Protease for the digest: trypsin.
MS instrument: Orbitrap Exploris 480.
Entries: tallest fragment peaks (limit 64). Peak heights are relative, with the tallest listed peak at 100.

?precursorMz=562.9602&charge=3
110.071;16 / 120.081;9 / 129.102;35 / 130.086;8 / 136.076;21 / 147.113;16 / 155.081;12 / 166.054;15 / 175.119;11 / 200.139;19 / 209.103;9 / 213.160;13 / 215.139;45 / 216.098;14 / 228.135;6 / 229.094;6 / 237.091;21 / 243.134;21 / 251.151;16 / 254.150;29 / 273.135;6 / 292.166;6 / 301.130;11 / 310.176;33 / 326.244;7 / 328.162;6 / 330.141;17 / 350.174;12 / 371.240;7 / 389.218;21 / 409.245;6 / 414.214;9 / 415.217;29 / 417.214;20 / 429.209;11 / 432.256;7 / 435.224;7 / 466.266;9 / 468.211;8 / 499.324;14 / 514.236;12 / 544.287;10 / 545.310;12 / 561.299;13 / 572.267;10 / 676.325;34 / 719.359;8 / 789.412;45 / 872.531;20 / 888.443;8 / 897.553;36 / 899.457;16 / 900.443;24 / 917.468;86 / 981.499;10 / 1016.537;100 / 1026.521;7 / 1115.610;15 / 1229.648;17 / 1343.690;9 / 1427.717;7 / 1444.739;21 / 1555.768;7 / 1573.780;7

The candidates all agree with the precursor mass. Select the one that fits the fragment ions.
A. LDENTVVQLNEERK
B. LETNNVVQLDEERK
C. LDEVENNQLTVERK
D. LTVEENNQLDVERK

B - LETNNVVQLDEERK. Matching b and y ions: 5 for A, 14 for B, 3 for C and 4 for D.

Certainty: 0.99
Fragment matches:
129.10 → y(1)-H2O
130.09 → y(1)-NH3
147.11 → y(1)
200.14 → VQ-CO internal
215.14 → a(2)
216.10 → TN internal
228.14 → VQ internal
229.09 → NN internal
243.13 → b(2)
328.16 → NNV internal
330.14 → TNN internal
429.21 → TNNV internal
432.26 → y(3)
561.30 → y(4)
572.27 → b(5)
676.33 → y(5)
789.41 → y(6)
899.46 → y(7)-H2O
900.44 → y(7)-NH3
917.47 → y(7)
1016.54 → y(8)
1115.61 → y(9)
1229.65 → y(10)
1343.69 → y(11)
1427.72 → y(12)-NH3
1444.74 → y(12)
1555.77 → y(13)-H2O
1573.78 → y(13)